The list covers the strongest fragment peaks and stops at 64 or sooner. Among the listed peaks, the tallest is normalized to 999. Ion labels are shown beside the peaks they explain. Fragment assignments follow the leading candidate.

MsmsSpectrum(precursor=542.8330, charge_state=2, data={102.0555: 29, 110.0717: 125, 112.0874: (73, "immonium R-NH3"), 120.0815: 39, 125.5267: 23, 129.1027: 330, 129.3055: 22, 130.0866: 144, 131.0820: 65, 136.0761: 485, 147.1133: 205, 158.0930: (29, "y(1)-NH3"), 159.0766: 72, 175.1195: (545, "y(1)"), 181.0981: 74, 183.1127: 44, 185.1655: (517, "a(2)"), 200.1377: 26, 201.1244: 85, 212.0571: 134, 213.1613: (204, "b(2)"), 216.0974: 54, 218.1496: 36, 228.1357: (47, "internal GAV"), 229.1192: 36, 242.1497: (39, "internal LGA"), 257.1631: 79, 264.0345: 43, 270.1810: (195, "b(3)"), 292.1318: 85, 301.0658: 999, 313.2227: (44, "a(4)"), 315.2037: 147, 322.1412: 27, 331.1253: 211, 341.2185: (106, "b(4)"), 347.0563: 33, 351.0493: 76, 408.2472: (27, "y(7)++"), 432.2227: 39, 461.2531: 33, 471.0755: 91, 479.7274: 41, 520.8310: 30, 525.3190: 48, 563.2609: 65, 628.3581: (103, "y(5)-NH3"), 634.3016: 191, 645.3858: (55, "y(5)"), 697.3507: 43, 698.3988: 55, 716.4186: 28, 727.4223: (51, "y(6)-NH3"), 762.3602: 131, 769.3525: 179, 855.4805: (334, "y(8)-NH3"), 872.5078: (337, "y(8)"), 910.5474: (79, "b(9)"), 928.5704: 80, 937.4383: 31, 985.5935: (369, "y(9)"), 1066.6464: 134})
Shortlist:
* VLGAVNTVRR, 85%
* VIGAVNTVRR, 10%
Mods: none; Cleavages seen: 6 of 9; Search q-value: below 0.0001; Source protein: Shikimate dehydrogenase (NADP(+)) (aroE, P54374); Location: 82-91; Order not shown by the fragments: N6-R9

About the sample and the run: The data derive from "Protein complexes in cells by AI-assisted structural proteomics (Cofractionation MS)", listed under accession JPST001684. The sample comes from Bacillus subtilis subsp. subtilis str. 168. The peptides come from proteins digested with trypsin. The data come from Q Exactive.